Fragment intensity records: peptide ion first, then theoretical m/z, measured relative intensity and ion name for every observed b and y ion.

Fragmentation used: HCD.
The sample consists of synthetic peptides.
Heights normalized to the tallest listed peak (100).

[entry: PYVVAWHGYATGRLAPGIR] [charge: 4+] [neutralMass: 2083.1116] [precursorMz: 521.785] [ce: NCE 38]
M/Z, RelativeIntensity, Annotation
862.971, 21, y16²⁺
813.437, 43, y15²⁺
777.918, 25, y14²⁺
684.878, 64, y13²⁺
626.398, 6, y6
616.349, 100, y12²⁺
608.672, 5, y17³⁺
587.838, 10, y11²⁺
575.650, 9, y16³⁺
542.627, 10, y15³⁺
518.948, 6, y14³⁺
506.307, 6, y10²⁺
456.921, 36, y13³⁺
442.277, 11, y4
360.192, 9, b3
261.123, 26, b2
175.119, 31, y1
$$$$

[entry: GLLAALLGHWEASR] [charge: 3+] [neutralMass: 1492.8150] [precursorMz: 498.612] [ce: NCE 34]
M/Z, RelativeIntensity, Annotation
1139.596, 6, y10
1068.558, 8, y9
955.474, 45, y8
842.390, 100, y7
785.369, 26, y6
662.362, 19, y12²⁺
648.310, 66, y5
605.820, 60, y11²⁺
570.301, 58, y10²⁺
539.355, 2, b6
534.783, 38, y9²⁺
478.241, 51, y8²⁺
462.231, 25, y4
426.271, 5, b5
421.699, 39, y7²⁺
393.188, 43, y6²⁺
355.234, 6, b4
333.188, 17, y3
284.197, 25, b3
262.151, 4, y2
175.119, 8, y1
171.113, 34, b2
$$$$

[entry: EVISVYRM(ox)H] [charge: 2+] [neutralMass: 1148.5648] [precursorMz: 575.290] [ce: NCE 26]
M/Z, RelativeIntensity, Annotation
1020.530, 1, y8
994.503, 10, b8
921.461, 48, y7
847.467, 5, b7
808.377, 100, y6
721.345, 26, y5
691.366, 1, b6
622.277, 58, y4
528.303, 2, b5
510.768, 12, y8²⁺
461.234, 92, y7²⁺
459.213, 13, y3
429.234, 18, b4
404.692, 30, y6²⁺
361.176, 5, y5²⁺
342.202, 15, b3
311.642, 1, y4²⁺
303.112, 4, y2
229.118, 74, b2
156.077, 24, y1
$$$$

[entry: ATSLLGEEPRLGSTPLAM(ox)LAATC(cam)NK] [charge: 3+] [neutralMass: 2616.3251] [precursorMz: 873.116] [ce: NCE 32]
M/Z, RelativeIntensity, Annotation
1412.738, 15, b14
1205.602, 14, y11
1123.069, 34, y21²⁺
1066.527, 100, y20²⁺
1038.017, 16, y19²⁺
977.519, 14, b19²⁺
973.495, 17, y18²⁺
924.428, 10, y8
908.974, 39, y17²⁺
782.397, 25, y15²⁺
777.392, 28, y7
664.308, 49, y6
603.305, 29, y11²⁺
593.271, 45, y5
543.314, 7, b6
522.234, 42, y4
421.186, 32, y3
373.208, 27, b4
261.156, 27, y2
260.124, 15, b3
173.092, 26, b2
147.113, 20, y1
131.081, 3, y2²⁺
$$$$

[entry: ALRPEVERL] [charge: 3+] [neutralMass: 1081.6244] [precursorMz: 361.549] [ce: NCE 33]
M/Z, RelativeIntensity, Annotation
742.409, 24, y6
666.393, 1, b6
645.357, 7, y5
567.325, 12, b5
516.314, 16, y4
506.301, 48, y8²⁺
449.759, 100, y7²⁺
438.282, 1, b4
417.246, 18, y3
371.708, 7, y6²⁺
341.230, 10, b3
288.203, 9, y2
284.166, 1, b5²⁺
258.661, 1, y4²⁺
185.128, 3, b2
171.118, 3, b3²⁺
132.102, 3, y1
$$$$

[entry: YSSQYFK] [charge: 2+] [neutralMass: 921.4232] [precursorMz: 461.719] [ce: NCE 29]
M/Z, RelativeIntensity, Annotation
759.367, 100, y6
672.335, 62, y5
585.303, 5, y4
466.193, 12, b4
457.245, 25, y3
336.671, 1, y5²⁺
294.181, 26, y2
251.103, 16, b2
147.113, 15, y1
$$$$

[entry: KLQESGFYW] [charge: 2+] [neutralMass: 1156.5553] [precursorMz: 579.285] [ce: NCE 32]
M/Z, RelativeIntensity, Annotation
953.473, 45, b8
790.409, 66, b7
643.341, 19, b6
586.320, 4, b5
499.287, 6, b4
370.245, 9, b3
368.160, 41, y2
242.186, 3, b2
205.097, 100, y1
$$$$

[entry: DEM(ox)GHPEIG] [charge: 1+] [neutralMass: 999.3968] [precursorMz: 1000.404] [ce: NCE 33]
M/Z, RelativeIntensity, Annotation
925.372, 13, b8
885.377, 3, y8
812.288, 26, b7
756.334, 5, y7
683.245, 3, b6
609.299, 9, y6
586.193, 100, b5
552.278, 10, y5
449.134, 10, b4
415.219, 53, y4
392.112, 10, b3
245.077, 5, b2
189.123, 4, y2
$$$$

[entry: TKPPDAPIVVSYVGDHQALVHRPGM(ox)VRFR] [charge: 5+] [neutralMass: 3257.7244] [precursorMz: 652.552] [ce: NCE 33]
M/Z, RelativeIntensity, Annotation
1170.611, 5, y20²⁺
996.029, 6, y17²⁺
946.495, 22, y16²⁺
919.525, 17, b9
883.811, 7, y23³⁺
878.466, 12, y7
860.470, 20, y14²⁺
820.456, 25, b8
813.766, 15, y21³⁺
791.941, 18, y13²⁺
781.414, 38, y6
780.743, 41, y20³⁺
747.720, 78, y19³⁺
742.395, 50, b21³⁺
727.912, 19, y12²⁺
718.709, 36, y18³⁺
707.372, 5, b7
692.393, 18, y11²⁺
684.382, 4, b13²⁺
664.355, 71, y17³⁺
631.332, 100, y16³⁺
625.992, 8, b18³⁺
612.325, 19, y15³⁺
610.320, 43, b6
586.317, 17, y9²⁺
573.983, 43, y14³⁺
553.316, 13, b11²⁺
539.282, 20, b5
528.296, 6, y13³⁺
517.787, 3, y8²⁺
460.266, 5, b9²⁺
439.737, 3, y7²⁺
354.190, 22, b7²⁺
327.203, 7, b3
230.150, 41, b2
175.119, 18, y1
$$$$

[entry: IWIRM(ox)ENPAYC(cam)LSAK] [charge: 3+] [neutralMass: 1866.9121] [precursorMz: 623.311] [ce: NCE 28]
M/Z, RelativeIntensity, Annotation
959.477, 60, b7
909.450, 66, y8
877.921, 51, y14²⁺
845.434, 9, b6
812.397, 33, y7
784.882, 84, y13²⁺
741.360, 100, y6
728.340, 15, y12²⁺
578.297, 30, y5
564.287, 13, b9²⁺
528.768, 12, b8²⁺
480.242, 45, b7²⁺
455.229, 64, y8²⁺
418.266, 14, y4
371.184, 5, y6²⁺
305.182, 18, y3
300.171, 45, b2
218.150, 8, y2
147.113, 29, y1
$$$$

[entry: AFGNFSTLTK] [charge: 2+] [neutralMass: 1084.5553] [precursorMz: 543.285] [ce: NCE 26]
M/Z, RelativeIntensity, Annotation
1014.525, 3, y9
939.457, 1, b9
867.457, 100, y8
838.409, 1, b8
810.436, 11, y7
725.325, 1, b7
696.393, 15, y6
624.278, 1, b6
549.324, 16, y5
537.246, 2, b5
507.766, 18, y9²⁺
462.292, 3, y4
434.232, 1, y8²⁺
405.721, 1, y7²⁺
390.177, 3, b4
361.245, 2, y3
348.700, 1, y6²⁺
276.134, 5, b3
248.160, 5, y2
219.113, 26, b2
147.113, 3, y1
$$$$

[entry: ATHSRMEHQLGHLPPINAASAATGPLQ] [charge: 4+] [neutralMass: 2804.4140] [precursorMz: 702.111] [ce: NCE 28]
M/Z, RelativeIntensity, Annotation
1498.733, 7, b13
1385.649, 3, b12
1225.111, 8, b24²⁺
1191.569, 4, b10
1146.077, 9, b22²⁺
1110.558, 6, b21²⁺
1075.040, 4, b20²⁺
1031.524, 12, b19²⁺
996.005, 17, b18²⁺
960.487, 23, b17²⁺
903.465, 18, b16²⁺
849.428, 3, b25³⁺
817.077, 4, b24³⁺
813.367, 3, b7
798.397, 10, b14²⁺
798.069, 3, b23³⁺
764.387, 3, b22³⁺
749.870, 50, b13²⁺
744.389, 2, y8
740.708, 4, b21³⁺
717.029, 32, b20³⁺
693.328, 34, b12²⁺
688.018, 39, b19³⁺
664.339, 85, b18³⁺
640.660, 68, b17³⁺
624.799, 3, b11²⁺
602.646, 5, b16³⁺
586.320, 3, y6
539.746, 6, b9²⁺
532.600, 11, b14³⁺
515.282, 15, y5
500.249, 6, b13³⁺
475.717, 4, b8²⁺
414.235, 26, y4
357.213, 30, y3
260.160, 10, y2
173.092, 4, b2
147.076, 100, y1
$$$$

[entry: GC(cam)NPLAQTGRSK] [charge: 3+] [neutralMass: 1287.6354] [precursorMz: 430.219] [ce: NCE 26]
M/Z, RelativeIntensity, Annotation
860.495, 8, y8
747.411, 33, y7
676.374, 19, y6
548.315, 16, y5
536.299, 83, y10²⁺
479.277, 100, y9²⁺
447.267, 5, y4
374.209, 9, y7²⁺
338.690, 2, y6²⁺
332.102, 2, b3
218.059, 38, b2
147.113, 7, y1
$$$$